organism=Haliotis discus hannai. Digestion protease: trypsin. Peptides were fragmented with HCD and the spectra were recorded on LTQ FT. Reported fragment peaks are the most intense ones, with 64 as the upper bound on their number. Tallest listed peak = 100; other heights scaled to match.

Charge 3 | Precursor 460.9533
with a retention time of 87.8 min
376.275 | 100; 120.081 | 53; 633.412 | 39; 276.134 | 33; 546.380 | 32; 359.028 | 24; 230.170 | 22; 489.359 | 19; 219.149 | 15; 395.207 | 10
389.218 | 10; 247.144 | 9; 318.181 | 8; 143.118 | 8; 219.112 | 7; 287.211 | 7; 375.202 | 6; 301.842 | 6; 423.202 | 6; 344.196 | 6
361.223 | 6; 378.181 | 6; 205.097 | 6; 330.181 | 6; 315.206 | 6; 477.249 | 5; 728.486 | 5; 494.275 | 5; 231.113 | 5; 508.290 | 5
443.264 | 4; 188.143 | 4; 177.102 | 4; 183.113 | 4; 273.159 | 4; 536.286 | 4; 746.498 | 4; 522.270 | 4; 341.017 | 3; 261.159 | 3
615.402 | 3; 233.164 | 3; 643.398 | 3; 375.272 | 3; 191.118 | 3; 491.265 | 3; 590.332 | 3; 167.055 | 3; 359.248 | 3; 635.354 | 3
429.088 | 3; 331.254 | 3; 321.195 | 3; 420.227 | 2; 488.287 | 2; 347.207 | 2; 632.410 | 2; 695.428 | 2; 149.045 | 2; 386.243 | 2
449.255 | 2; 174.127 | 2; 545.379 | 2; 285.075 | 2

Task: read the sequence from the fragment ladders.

Precursor at m/z 460.9533 and 3+, hence neutral mass 1379.838 Da.

With water plus a proton (19.018) as the starting point, the y ladder from the C-terminus reads:
y1 376.275: +357.257 = K(+229.16)
y2 489.359: +113.084 = L/I
y3 546.380: +57.021 = G
y4 633.412: +87.032 = S
y5 746.498: +113.086 = L/I
Whole peptide (MH+) minus the last y ion: 634.35 = unidentified residues

b ladder from the N-terminus, baseline proton = 1.007:
b2 247.144: +246.137 = tentatively F + V, order unknown
b3 318.181: +71.037 = A
b4 375.202: +57.021 = G
b5 522.270: +147.068 = F
b6 635.354: +113.084 = L/I

So far the sequence reads <gap 246.137>AGFLLSGLK(+229.16), with masses in place of the unread parts. Each L may be isoleucine.

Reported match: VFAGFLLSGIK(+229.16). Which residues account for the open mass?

VF weighs 246.137, for the gap of 246.137.
Calculated mass 1379.838 Da; observed 1379.838 Da.

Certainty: high
Explained peaks: [(376.275, "y_1"), (120.081, "immonium F"), (633.412, "y_4"), (276.134, "int. FAG"), (546.380, "y_3"), (230.170, "intact tag"), (489.359, "y_2"), (219.149, "a_2"), (389.218, "int. AGFL"), (247.144, "b_2"), (318.181, "b_3"), (219.112, "int. FA"), (375.202, "b_4"), (423.202, "int. FAGF"), (205.097, "int. GF"), (728.486, "y_5-H2O"), (494.275, "a_5"), (177.102, "int. GF-CO"), (746.498, "y_5"), (522.270, "b_5"), (261.159, "int. FL"), (615.402, "y_4-H2O"), (233.164, "int. FL-CO"), (191.118, "int. FA-CO"), (359.248, "y_1-NH3"), (635.354, "b_6"), (347.207, "a_4")]